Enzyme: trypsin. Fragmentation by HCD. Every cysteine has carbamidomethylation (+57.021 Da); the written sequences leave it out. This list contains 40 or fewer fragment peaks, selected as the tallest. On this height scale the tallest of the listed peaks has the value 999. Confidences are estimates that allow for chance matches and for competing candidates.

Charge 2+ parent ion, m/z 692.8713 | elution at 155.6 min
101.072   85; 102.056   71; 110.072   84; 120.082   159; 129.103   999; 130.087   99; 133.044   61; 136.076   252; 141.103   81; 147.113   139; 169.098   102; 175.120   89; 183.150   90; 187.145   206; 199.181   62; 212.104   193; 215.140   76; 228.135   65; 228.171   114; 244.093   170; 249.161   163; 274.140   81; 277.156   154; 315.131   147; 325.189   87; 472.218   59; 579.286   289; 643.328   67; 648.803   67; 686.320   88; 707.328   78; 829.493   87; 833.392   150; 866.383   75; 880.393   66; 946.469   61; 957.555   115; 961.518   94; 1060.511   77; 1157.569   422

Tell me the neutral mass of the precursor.
Using (m/z − 1.00728) × 2, the mass is 1383.728 Da.

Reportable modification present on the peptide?
No reportable modification.

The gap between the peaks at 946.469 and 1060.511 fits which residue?
The match is asparagine (N): gap 114.042, residue mass 114.043.

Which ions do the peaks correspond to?
120.08	F immonium
129.10	y1-H2O
130.09	y1-NH3
136.08	Y immonium
147.11	y1
228.17	b2
325.19	int(PNI)
579.29	y10^2
643.33	y11^2
686.32	y6
833.39	y7
946.47	y8
1060.51	y9
1157.57	y10

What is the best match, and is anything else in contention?
  VKPNIFSYMGTK (0.99)

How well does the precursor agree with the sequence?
+4.3 ppm, based on a calculated m/z of 692.8683.

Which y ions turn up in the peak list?
y1, y6, y7, y8, y9, y10 and y11.

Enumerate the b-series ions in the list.
b2.